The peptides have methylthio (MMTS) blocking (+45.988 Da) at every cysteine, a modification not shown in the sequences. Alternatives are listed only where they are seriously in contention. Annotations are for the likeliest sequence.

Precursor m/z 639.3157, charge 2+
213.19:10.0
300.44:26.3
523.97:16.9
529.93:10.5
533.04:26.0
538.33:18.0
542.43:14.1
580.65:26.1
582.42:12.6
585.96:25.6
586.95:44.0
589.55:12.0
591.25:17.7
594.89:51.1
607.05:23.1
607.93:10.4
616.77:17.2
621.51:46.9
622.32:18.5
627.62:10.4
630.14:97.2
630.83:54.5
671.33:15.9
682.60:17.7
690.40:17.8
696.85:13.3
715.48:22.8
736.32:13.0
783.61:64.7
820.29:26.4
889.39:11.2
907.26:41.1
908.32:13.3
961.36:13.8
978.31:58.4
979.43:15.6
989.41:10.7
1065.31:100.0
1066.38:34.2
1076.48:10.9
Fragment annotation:
mz,ion
213.19,b2
533.04,y10(2+)
538.33,b10(2+)
542.43,y5
594.89,b11(2+)
607.05,b6
607.93,b6 M+1
630.14,parent-18(2+)
671.33,y6
736.32,b7
820.29,y7
907.26,y8
908.32,y8 M+1
961.36,b9-17 or y9-17
978.31,y9
979.43,y9 M+1
1065.31,y10
1066.38,y10 M+1
Peptide: VISASCENKPLA
P(correct): 99%
Not ruled out: none in contention
Modifications: only the fixed ones
Molecular formula: C53H92N14O18S2
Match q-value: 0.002
Precursor neutral mass: 1276.617 Da
Cleavage: one end was not made by the enzyme
Order not shown by the fragments: V1-I2, N8-P10

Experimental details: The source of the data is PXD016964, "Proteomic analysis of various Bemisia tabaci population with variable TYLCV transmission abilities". The sample material stems from Bemisia tabaci. Conditions of this sample: material: whole adult insects; medium: cotton seedlings. Protease for the digest: trypsin. The data come from LTQ Orbitrap Velos. Fragment tolerance: 0.5 m/z.